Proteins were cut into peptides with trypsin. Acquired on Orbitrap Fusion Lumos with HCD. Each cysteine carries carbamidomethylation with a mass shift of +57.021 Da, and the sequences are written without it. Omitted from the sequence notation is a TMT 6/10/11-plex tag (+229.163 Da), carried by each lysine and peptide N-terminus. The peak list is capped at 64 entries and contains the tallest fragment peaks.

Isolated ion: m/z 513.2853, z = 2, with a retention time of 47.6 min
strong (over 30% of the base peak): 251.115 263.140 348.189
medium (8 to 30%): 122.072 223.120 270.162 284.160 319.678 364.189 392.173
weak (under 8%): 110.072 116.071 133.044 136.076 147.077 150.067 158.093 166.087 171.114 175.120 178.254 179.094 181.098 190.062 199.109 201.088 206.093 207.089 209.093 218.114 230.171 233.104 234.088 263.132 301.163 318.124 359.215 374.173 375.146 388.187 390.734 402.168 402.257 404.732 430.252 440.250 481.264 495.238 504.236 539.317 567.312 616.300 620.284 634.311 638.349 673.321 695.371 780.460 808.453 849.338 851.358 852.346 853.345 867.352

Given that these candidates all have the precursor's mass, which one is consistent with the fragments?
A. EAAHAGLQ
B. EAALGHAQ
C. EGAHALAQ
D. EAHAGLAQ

D, which is EAHAGLAQ. Count of matched b and y ions: 7 for A, 8 for B, 8 for C and 12 for D.

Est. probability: 99%
Matched peaks: immonium H 110.072, y1 147.077, y2-NH3 201.088, y2 218.114, intact tag 230.171, b4++ 319.678, b5++ 348.189, b1 359.215, a2 402.257, b6++ 404.732, b2 430.252, b7++ 440.250, a3 539.317, b3 567.312, b4 638.349, b5 695.371, a6 780.460, b6 808.453